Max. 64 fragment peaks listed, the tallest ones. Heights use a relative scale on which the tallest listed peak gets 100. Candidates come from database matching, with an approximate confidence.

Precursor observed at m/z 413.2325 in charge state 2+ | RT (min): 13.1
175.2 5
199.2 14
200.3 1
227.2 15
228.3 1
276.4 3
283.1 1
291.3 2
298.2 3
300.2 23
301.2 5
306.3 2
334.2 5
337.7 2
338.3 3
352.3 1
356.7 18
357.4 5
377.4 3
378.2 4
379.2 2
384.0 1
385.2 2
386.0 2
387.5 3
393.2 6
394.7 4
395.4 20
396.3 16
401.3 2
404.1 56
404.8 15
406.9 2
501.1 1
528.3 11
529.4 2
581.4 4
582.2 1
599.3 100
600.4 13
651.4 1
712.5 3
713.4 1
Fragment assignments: 175.2 = y1, 276.4 = y2, 528.3 = y4, 599.3 = y5, 300.2 = y5^2, 712.5 = y6, 356.7 = y6^2, 227.2 = b2, 298.2 = b3, 581.4 = y5-H2O, 199.2 = a2, 395.4 = b4-H2O or y3-H2O, 404.1 = parent-H2O^2, 529.4 = y4 iso1, 600.4 = y5 iso1, 713.4 = y6 iso1
Plausible peptides: {"ILADHTR": 0.95}
Modifications: none | Calculated monoisotopic mass: 824.4505 Da | Mass error: -0.0 ppm | Share of listed intensity explained: 76% | Cleavages seen: 5 of 6 | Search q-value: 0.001 | From protein: Alanine--tRNA ligase (alaS, A0A1M5ZIY5) | Position in protein: 277-283 | Organism: Butyrivibrio fibrisolvens | Residues whose order the peaks leave open: D4-H5

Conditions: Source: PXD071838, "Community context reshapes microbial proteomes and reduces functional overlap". Digestion of the proteins employed trypsin. Precursors were fragmented using CID. Fragment tolerance: 0.5 m/z.